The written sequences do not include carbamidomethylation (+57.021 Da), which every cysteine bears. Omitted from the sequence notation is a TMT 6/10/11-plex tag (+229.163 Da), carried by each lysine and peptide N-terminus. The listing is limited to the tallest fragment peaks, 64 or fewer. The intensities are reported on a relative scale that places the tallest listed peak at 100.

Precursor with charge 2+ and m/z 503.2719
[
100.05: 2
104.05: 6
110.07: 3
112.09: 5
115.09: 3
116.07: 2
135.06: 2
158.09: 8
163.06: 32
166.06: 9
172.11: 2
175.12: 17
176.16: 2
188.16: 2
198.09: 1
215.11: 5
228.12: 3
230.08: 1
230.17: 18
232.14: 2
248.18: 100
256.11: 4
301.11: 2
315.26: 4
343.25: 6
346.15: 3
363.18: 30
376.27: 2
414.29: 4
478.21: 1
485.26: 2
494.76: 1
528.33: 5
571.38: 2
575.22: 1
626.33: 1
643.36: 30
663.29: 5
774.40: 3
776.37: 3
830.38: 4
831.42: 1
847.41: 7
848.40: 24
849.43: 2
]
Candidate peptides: {"LANDMGR": 0.99}
Mods: only the fixed ones
Elemental formula: C38[13C]4H73N12[15N]O13S
Cleavages seen: 6 of 6
From protein: Thiaminase-2/PQQC domain-containing protein (NEMVEDRAFT_v1g240789, A7RUI4)
Residues whose order the peaks leave open: none
Marked peaks:
[
100.05: 2 <?>
104.05: 6 <imm(M)>
110.07: 3 <?>
112.09: 5 <imm(R-NH3)>
115.09: 3 <?>
116.07: 2 <?>
135.06: 2 <?>
158.09: 8 <y(1)-NH3>
163.06: 32 <?>
166.06: 9 <?>
172.11: 2 <?>
175.12: 17 <y(1)>
176.16: 2 <?>
188.16: 2 <?>
198.09: 1 <?>
215.11: 5 <y(2)-NH3>
228.12: 3 <?>
230.08: 1 <?>
230.17: 18 <tag ion>
232.14: 2 <y(2)>
248.18: 100 <?>
256.11: 4 <?>
301.11: 2 <int AND>
315.26: 4 <a(1)>
343.25: 6 <b(1)>
346.15: 3 <y(3)-NH3>
363.18: 30 <y(3)>
376.27: 2 <?>
414.29: 4 <b(2)>
478.21: 1 <y(4)>
485.26: 2 <?>
494.76: 1 <prec-NH3++>
528.33: 5 <b(3)>
571.38: 2 <?>
575.22: 1 <y(5)-NH3>
626.33: 1 <b(4)-NH3>
643.36: 30 <b(4)>
663.29: 5 <y(6)>
774.40: 3 <b(5)>
776.37: 3 <?>
830.38: 4 <?>
831.42: 1 <b(6)>
847.41: 7 <?>
848.40: 24 <?>
849.43: 2 <?>
]

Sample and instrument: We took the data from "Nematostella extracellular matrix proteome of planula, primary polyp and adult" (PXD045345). The sample was obtained from Nematostella vectensis. The sample: material: decellularized mesoglea (extracellular matrix). Proteolysis: trypsin. MS instrument: Q Exactive.